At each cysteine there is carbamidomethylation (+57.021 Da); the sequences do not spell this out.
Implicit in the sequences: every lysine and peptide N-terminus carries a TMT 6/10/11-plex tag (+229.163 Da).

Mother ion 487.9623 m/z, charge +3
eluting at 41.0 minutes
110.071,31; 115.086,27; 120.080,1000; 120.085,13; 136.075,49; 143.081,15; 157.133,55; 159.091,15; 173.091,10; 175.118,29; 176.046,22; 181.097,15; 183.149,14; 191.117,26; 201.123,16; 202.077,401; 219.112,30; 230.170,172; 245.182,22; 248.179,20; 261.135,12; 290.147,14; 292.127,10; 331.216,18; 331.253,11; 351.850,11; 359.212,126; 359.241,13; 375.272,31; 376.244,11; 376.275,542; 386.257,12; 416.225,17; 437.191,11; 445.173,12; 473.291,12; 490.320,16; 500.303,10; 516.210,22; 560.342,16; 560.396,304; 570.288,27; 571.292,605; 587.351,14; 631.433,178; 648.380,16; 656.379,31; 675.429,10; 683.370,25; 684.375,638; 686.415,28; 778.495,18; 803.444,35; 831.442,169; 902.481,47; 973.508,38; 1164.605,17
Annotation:
  376.275 y1+
  245.182 y2++
  560.396 y3+
  631.433 y4+
  778.495 y5+
  359.212 b1+
  571.292 b3+
  684.375 b4+
  831.442 b5+
  902.481 b6+
  973.508 b7+
  331.216 a1+
  656.379 a4+
  803.444 a5+
  115.086 int(AA-CO)
  143.081 int(AA)
  191.117 int(FA-CO)
  219.112 int(FA)
  290.147 int(FAA)
  120.080 imm. F
  230.170 whole tag
ID: EPDIFAAIK
Est. probability: 0.99
PTMs: only the fixed ones
Formula: C63[13C]8H114N12[15N]2O18
Precursor mass error: +0.4 ppm
Protein: Phosphoenolpyruvate carboxykinase (ATP) (pckA, A0A411DR61)
Position in protein: 292-300
Measured neutral mass: 1460.865 Da

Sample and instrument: Sample organism: Chryseobacterium sp. P567. Recorded for this sample: strain: WX1; material: cells; time: 24 h; medium: doxycycline degradation medium. Protein digestion was performed with trypsin. Acquired on Orbitrap Exploris 480 with HCD.